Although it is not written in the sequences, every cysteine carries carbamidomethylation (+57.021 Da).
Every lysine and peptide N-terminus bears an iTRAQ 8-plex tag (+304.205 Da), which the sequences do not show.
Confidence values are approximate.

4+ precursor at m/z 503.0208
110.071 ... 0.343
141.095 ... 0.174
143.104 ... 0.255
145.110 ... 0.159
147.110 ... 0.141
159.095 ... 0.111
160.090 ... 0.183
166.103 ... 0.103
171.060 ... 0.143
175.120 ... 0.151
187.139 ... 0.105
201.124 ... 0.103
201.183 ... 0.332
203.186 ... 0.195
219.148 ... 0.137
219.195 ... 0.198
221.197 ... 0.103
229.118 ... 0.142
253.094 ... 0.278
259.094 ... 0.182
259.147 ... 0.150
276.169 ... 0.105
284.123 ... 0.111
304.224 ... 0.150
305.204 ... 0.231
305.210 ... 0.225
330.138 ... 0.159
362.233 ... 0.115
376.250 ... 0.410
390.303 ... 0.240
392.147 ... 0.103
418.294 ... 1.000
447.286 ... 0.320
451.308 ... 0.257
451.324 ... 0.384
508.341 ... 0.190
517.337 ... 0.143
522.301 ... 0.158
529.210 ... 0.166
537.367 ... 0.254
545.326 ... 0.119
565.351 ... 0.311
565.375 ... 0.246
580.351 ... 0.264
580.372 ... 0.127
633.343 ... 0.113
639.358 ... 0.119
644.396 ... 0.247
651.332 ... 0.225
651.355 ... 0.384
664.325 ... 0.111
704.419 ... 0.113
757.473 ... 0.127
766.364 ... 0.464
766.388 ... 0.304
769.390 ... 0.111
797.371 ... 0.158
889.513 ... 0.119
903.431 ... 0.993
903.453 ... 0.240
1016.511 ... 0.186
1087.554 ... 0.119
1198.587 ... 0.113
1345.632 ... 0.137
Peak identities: y1 +R 175.120, y2 +T 276.169, y4 +FV 522.301, y5 +E 651.355, y6 +D 766.364, y7 +H 903.431, y8 +I 1016.511, y9 +A 1087.554, y11 +EE 1345.632, b1 +L 418.294, b2 +F 565.375, y5-H2O 633.343, y10-H2O 1198.587, y11-H2O^2 664.325, a1 390.303, a2 537.367, DEF internal 392.147, Imm-H 110.071, tag ion 305.210
Matches: {"LFVEEAIHDEFVTR": "firm, 99%"}
PTMs: only the fixed ones; Chemical formula: C85[13C]7H141N22[15N]O27; Precursor mass error: -1.6 ppm; From protein: Mitochondrial 10-formyltetrahydrofolate dehydrogenase (Aldh1l2, Q8K009); Taxon: Mus musculus; Residues whose order the peaks leave open: F11-V12

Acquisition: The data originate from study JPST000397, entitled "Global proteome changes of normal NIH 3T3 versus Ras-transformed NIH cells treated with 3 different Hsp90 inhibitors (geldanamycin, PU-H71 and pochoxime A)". Sample from Mus musculus. Recorded for this sample: material: cultured fibroblast cells; time: 24 h treatment; medium: DMEM with 10% fetal bovine serum; mixed in run: normal NIH-3T3 and Ras-transformed NIH-3T3 cells treated with vehicle (DMSO), geldanamycin, PU-H71 or pochoxime A. Proteins were proteolysed with trypsin. The data come from TripleTOF 5600.